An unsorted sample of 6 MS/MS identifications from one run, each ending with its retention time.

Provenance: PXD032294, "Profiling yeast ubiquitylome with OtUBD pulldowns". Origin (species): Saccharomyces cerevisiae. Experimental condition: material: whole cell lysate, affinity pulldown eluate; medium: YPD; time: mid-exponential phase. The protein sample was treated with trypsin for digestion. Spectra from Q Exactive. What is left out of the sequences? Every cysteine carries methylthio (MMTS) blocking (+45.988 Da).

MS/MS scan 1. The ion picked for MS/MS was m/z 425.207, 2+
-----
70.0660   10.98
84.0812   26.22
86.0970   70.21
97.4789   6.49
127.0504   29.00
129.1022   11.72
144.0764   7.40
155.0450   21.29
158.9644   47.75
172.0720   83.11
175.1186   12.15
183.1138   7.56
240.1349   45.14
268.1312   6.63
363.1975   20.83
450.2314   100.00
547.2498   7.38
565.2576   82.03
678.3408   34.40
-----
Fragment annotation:
  175.1186 y1
  363.1975 y3
  450.2314 y4
  565.2576 y5
  678.3408 y6
  172.0720 b2
  547.2498 y5-H2O
  155.0450 b2-NH3
  268.1312 b3-NH3
  144.0764 a2
  86.0970 L/I immonium
Potential peptides:
- GNLDSSTR [99%]
tR = 23.7 min

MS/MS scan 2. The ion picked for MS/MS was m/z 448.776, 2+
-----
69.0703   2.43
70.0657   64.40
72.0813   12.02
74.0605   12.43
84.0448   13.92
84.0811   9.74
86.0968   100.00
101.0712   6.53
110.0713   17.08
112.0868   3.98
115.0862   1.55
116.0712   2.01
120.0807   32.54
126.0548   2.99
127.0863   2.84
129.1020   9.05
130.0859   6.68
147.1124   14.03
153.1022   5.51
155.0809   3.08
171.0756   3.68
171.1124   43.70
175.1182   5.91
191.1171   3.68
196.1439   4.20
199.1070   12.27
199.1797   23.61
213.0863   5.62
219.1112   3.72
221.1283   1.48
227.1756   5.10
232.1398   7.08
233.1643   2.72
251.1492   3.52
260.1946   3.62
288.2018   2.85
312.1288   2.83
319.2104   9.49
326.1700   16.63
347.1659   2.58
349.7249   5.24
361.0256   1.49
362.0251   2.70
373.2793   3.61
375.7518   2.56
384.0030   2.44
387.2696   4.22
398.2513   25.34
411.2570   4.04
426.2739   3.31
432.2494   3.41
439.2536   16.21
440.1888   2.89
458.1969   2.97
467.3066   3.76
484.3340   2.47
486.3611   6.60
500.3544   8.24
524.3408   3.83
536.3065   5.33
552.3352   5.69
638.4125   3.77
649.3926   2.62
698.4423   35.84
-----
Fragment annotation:
  147.1124 y1
  260.1946 y2
  373.2793 y3
  486.3611 y4
  698.4423 y6
  349.7249 y6 2+
  398.2513 y7 2+
  199.1070 b2
  129.1020 y1-H2O
  130.0859 y1-NH3
  74.0605 a1
  171.1124 a2
  199.1797 int(IL-CO)
  213.0863 int(PD)
  227.1756 int(IL)
  326.1700 int(PDI)
  439.2536 int(PDIL)
  536.3065 int(PPDIL)
  552.3352 int(PDILI)
  649.3926 int(PPDILI)
  70.0657 P immonium
  84.0811 K-NH3 immonium
  86.0968 L/I immonium
Potential peptides:
- TPPDILIK [99%]
tR = 84.1 min

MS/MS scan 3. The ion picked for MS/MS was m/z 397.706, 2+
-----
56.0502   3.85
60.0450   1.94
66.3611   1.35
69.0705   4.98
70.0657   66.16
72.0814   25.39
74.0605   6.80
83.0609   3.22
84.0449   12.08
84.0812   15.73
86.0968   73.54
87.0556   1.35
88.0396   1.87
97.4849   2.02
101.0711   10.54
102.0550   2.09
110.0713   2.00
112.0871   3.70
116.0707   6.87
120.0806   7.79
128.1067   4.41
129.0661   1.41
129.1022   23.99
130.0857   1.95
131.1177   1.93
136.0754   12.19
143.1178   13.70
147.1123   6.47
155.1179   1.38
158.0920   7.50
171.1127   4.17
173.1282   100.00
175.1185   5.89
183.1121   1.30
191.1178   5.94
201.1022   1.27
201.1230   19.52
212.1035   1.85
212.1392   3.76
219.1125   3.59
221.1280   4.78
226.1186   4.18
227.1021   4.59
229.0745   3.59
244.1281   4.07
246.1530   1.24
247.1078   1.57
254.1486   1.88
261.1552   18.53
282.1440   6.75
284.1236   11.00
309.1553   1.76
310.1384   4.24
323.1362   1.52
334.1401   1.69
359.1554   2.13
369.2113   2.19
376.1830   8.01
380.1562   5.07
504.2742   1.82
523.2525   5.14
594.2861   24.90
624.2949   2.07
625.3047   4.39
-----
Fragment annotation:
  147.1123 y1
  261.1552 y2
  376.1830 y3
  523.2525 y4
  594.2861 y5
  201.1230 b2
  129.1022 y1-H2O
  130.0857 y1-NH3
  244.1281 y2-NH3
  359.1554 y3-NH3
  183.1121 b2-H2O
  254.1486 b3-H2O
  74.0605 a1
  173.1282 a2
  334.1401 int(AFD)
  72.0814 V immonium
  84.0812 K-NH3 immonium
  87.0556 N immonium
  88.0396 D immonium
  120.0806 F immonium
Potential peptides:
- TVAFDNK [99%]
tR = 39.8 min

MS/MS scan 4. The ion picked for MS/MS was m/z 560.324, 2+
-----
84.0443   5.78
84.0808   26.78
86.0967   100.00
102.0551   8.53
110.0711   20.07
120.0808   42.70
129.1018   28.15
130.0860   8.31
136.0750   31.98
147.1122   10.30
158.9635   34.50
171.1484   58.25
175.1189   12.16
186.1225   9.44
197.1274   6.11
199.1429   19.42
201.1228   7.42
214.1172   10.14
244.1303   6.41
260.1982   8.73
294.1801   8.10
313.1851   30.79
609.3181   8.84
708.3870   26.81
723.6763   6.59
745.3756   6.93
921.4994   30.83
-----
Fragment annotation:
  147.1122 y1
  294.1801 y2
  609.3181 y5
  708.3870 y6
  921.4994 y8
  199.1429 b2
  313.1851 b3
  129.1018 y1-H2O
  130.0860 y1-NH3
  171.1484 a2
  186.1225 int(VN-CO)
  201.1228 int(LS)
  214.1172 int(VN)
  84.0808 K-NH3 immonium
  86.0967 L/I immonium
  120.0808 F immonium
Potential peptides:
- VVNVVLSDFK [99%]
tR = 112.0 min

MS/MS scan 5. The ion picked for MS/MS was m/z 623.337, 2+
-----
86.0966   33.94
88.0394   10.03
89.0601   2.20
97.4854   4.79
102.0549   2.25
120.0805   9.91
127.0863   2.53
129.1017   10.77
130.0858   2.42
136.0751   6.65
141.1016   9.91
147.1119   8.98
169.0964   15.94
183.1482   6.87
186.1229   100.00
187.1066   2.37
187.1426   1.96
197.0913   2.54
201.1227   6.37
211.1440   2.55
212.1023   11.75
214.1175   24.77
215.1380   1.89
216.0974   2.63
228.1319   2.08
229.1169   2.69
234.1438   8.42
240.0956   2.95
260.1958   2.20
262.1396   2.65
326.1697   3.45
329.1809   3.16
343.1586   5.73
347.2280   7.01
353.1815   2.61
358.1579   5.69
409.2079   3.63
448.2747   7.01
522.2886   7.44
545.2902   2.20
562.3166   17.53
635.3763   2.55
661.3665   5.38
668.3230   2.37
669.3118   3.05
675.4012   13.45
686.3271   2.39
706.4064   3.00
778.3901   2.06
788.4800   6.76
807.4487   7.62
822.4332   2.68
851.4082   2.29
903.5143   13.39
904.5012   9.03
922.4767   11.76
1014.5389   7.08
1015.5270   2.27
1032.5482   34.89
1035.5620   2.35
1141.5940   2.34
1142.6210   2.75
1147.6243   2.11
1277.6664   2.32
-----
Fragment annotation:
  147.1119 y1
  234.1438 y2
  347.2280 y3
  448.2747 y4
  562.3166 y5
  675.4012 y6
  788.4800 y7
  903.5143 y8
  1032.5482 y9
  214.1175 b2
  343.1586 b3
  129.1017 y1-H2O
  130.0858 y1-NH3
  545.2902 y5-NH3
  1014.5389 y9-H2O
  1015.5270 y9-NH3
  197.0913 b2-NH3
  186.1229 a2
  187.1426 int(TL-CO)
  201.1227 int(LS)
  215.1380 int(TL)
  216.0974 int(NT)
  228.1319 int(IN)
  229.1169 int(VE)
  329.1809 int(INT)
  358.1579 int(EDL)
  86.0966 L/I immonium
  88.0394 D immonium
  102.0549 E immonium
Potential peptides:
- NVEDLINTLSK [99%]
tR = 134.1 min

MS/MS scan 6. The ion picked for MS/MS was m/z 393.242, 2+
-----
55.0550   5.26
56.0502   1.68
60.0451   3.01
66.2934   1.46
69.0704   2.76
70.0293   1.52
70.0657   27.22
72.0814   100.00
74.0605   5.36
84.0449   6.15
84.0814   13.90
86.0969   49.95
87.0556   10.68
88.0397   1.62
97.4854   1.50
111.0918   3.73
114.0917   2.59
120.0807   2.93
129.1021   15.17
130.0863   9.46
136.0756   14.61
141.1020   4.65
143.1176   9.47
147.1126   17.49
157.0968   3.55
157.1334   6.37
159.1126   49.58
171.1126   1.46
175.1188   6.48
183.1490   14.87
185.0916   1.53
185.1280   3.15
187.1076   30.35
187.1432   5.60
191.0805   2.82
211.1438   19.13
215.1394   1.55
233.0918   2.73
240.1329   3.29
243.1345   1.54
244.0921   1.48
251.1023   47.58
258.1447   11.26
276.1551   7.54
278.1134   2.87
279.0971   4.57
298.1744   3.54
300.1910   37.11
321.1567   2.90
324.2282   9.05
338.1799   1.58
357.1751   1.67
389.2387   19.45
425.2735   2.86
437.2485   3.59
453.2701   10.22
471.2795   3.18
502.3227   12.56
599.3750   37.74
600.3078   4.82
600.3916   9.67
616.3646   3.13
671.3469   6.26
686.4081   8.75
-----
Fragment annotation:
  147.1126 y1
  276.1551 y2
  389.2387 y3
  502.3227 y4
  599.3750 y5
  300.1910 y5 2+
  686.4081 y6
  187.1076 b2
  129.1021 y1-H2O
  130.0863 y1-NH3
  258.1447 y2-H2O
  159.1126 a2
  157.0968 int(SP-CO)
  183.1490 int(PL-CO)
  185.0916 int(SP)
  211.1438 int(PL)
  215.1394 int(LE-CO)
  243.1345 int(LE)
  298.1744 int(SPL)
  324.2282 int(PLL)
  453.2701 int(PLLE)
  60.0451 S immonium
  70.0657 P immonium
  72.0814 V immonium
  84.0449 E-H2O immonium
  84.0814 K-NH3 immonium
  86.0969 L/I immonium
Potential peptides:
- VSPLLEK [99%]
tR = 57.9 min